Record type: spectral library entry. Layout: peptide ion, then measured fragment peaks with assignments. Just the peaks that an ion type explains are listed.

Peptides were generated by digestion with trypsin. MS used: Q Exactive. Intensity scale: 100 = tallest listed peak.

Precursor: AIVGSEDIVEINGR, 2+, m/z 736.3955
(129.102 83.8) internal-VG-CO
(157.097 15.6) internal-VG
(157.134 100.0) a2+
(175.119 30.1) y1+
(185.129 90.6) b2+
(185.165 11.2) internal-IV-CO
(189.087 9.9) internal-SE-CO
(199.071 8.6) internal-SE-H2O
(201.123 26.2) internal-DI-CO
(213.160 7.6) internal-IV
(215.139 11.0) internal-EI-CO
(217.082 17.0) internal-SE
(226.119 14.6) internal-VGS-H2O
(228.134 14.0) internal-IN
(229.118 19.3) internal-DI
(232.140 9.0) y2+
(243.135 8.5) internal-EI
(244.130 8.8) internal-VGS
(245.076 10.1) internal-ED
(332.109 9.5) internal-SED
(346.183 25.5) y3+
(389.131 11.0) internal-GSED
(459.268 36.7) y4+
(588.311 53.1) y5+
(670.347 9.0) y6-NH3+
(687.379 69.8) y6+
(800.463 50.6) y7+
(915.489 41.4) y8+
(1044.536 20.5) y9+
(1131.571 19.7) y10+
(1188.586 70.6) y11+
(1287.653 26.8) y12+
Reliability: 90%

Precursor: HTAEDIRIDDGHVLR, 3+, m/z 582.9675
(145.097 6.3) internal-TA-CO
(158.093 7.6) y1-NH3+
(173.092 9.5) internal-TA
(175.119 62.5) y1+
(195.088 19.9) internal-GH
(203.066 5.5) internal-DD-CO
(211.119 7.5) a2+
(221.103 5.5) b2-H2O+
(231.062 8.0) internal-DD
(239.114 33.6) b2+
(288.203 6.2) y2+
(453.743 5.9) y8-H2O++
(498.302 12.2) internal-DIRI
(536.210 24.3) b5-H2O+
(554.221 14.4) b5+
(581.352 64.5) y5+
(597.341 100.0) y10++
(696.379 22.9) y6+
(754.895 13.8) y13++
(805.419 22.4) y14++
(811.404 14.4) y7+
(906.474 5.5) y8-H2O+
(924.485 15.2) y8+
Reliability: 99%

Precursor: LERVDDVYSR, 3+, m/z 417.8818
(136.076 100.0) Y immonium
(158.092 20.7) y1-NH3+
(175.119 84.0) y1+
(215.138 27.7) a2+
(245.124 16.9) y2-NH3+
(262.150 35.2) y2+
(382.209 5.8) b3-NH3+
(399.233 6.2) b3+
(425.214 95.8) y3+
(486.229 6.1) internal-RVDD
(500.249 17.4) internal-ERVD
(505.256 6.0) y8++
(524.282 21.3) y4+
(569.780 15.7) y9++
(613.334 21.0) b5+
(639.309 18.4) y5+
(728.356 70.9) b6+
(754.341 4.9) y6+
Reliability: 99%